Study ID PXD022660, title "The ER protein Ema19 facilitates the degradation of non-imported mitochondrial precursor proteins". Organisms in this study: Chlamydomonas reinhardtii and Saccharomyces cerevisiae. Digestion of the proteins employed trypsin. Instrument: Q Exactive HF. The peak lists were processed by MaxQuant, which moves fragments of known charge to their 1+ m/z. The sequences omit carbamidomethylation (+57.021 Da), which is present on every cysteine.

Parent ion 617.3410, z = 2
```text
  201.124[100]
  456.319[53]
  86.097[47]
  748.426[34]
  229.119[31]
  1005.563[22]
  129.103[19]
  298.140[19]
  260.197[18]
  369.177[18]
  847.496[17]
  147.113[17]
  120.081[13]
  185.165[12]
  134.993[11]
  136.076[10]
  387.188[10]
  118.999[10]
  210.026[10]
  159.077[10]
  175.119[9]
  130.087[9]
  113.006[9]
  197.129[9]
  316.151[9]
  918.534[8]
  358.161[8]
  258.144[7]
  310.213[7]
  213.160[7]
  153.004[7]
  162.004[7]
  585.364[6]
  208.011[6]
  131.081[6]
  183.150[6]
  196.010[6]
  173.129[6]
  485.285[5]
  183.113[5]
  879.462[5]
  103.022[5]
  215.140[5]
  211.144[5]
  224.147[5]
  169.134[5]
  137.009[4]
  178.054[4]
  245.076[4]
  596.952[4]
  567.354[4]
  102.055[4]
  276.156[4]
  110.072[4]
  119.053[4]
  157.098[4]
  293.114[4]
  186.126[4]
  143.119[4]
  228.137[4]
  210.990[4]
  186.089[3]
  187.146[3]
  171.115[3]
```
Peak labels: 147.113 y1 +K; 260.197 y2 +L; 456.319 y4 +PV; 585.364 y5 +E; 748.426 y6 +Y; 847.496 y7 +V; 918.534 y8 +A; 1005.563 y9 +S; 229.119 b2 +DI; 316.151 b3 +S; 387.188 b4 +A; 129.103 y1-H2O; 130.087 y1-NH3; 567.354 y5-H2O; 298.140 b3-H2O; 369.177 b4-H2O; 201.124 a2; 131.081 int SA-CO; 143.119 int AV-CO; 159.077 int SA; 169.134 int PV-CO; 171.115 int AV; 185.165 int VL-CO; 197.129 int PV; 213.160 int VL; 258.144 int SAV; 293.114 int YE; 310.213 int PVL; 86.097 immonium L/I; 102.055 immonium E; 136.076 immonium Y
Candidate sequences:
* DISAVYEPVLK	99%
Backbone bonds with an ion: 8 of 10; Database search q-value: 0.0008; Protein match: Importin subunit beta-4 (KAP123, P40069); Species: Saccharomyces cerevisiae; Precursor neutral mass: 1232.667 Da; Stretches of unproven order: D1-I2, P8-V9